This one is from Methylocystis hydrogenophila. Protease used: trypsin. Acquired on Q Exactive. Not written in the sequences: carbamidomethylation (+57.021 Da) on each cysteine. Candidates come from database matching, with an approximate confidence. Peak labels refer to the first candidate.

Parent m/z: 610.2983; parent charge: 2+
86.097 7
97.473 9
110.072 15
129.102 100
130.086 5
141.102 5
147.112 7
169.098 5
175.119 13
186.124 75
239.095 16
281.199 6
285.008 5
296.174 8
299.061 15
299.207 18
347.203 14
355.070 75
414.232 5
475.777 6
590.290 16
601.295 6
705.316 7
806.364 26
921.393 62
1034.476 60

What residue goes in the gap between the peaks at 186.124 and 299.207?
gap=113.083; residue=leucine or isoleucine (L/I); residue mass=113.084

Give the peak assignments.
175.12 [y1]; 347.20 [y3]; 590.29 [y5]; 705.32 [y6]; 806.36 [y7]; 921.39 [y8]; 1034.48 [y9]; 186.12 [b2]; 299.21 [b3]; 414.23 [b4]; 169.10 [b2-NH3]; 281.20 [b3-H2O]; 601.30 [precursor-H2O 2+]; 86.10 [L/I immonium]

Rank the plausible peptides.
{"GKIDTDQDTAR": "99%"}

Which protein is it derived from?
UPF0262 protein EHO51_08900 (EHO51_08900, A0A3G8M538, Methylocystis rosea), residues 136 to 146.

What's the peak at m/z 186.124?
The ion at m/z 186.124 is b2, corresponding to the first 2 residues (GK), charge 1+.